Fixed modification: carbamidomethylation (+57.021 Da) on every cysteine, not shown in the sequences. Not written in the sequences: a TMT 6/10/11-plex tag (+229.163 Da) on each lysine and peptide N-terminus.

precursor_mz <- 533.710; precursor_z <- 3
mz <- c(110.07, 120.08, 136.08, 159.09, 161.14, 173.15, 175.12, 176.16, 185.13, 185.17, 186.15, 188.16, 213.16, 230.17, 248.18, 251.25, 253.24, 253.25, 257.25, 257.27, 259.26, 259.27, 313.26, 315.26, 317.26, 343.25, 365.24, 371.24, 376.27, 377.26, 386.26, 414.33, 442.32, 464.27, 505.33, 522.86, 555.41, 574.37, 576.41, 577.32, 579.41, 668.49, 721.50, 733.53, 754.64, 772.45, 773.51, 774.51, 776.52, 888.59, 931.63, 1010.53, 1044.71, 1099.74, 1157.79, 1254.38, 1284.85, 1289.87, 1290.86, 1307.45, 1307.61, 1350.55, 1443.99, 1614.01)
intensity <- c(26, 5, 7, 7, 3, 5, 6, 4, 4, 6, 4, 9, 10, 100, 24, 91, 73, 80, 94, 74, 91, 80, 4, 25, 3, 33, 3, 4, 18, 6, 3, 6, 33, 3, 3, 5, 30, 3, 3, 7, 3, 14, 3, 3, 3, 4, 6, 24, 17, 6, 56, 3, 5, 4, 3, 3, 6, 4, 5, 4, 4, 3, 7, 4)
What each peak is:
- whole tag, 230.17
- a1, 315.26
- b1, 343.25
- y1, 376.27
- a2, 414.33
- b2, 442.32
- y5^2+, 522.86
- b3, 555.41
- y6^2+, 579.41
- b4, 668.49
- y2, 733.53
- y4, 931.63
- y5, 1044.71
- y6, 1157.79
Plausible peptides:
#1 IVLLPTKK [99%]
Modified residues: only the fixed ones; Molecular formula: C68[13C]12H142N13[15N]3O16; Matched intensity: 28%; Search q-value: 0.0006; Source protein: Synaptotagmin-14/16 (MGAL_10B055267, A0A8B6HDD6); Location: 250-257; Order taken from the database: P5-T6

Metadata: Sample from Mytilus galloprovincialis. Sample conditions: material: oocytes; multiplexed conditions: seawater control, DMSO 1.5 M, ethylene glycol 1.5 M, each cryoprotectant with flash freezing or monitored slow freezing; fraction: 8. Proteins were digested with trypsin. Spectra from LTQ Orbitrap Elite.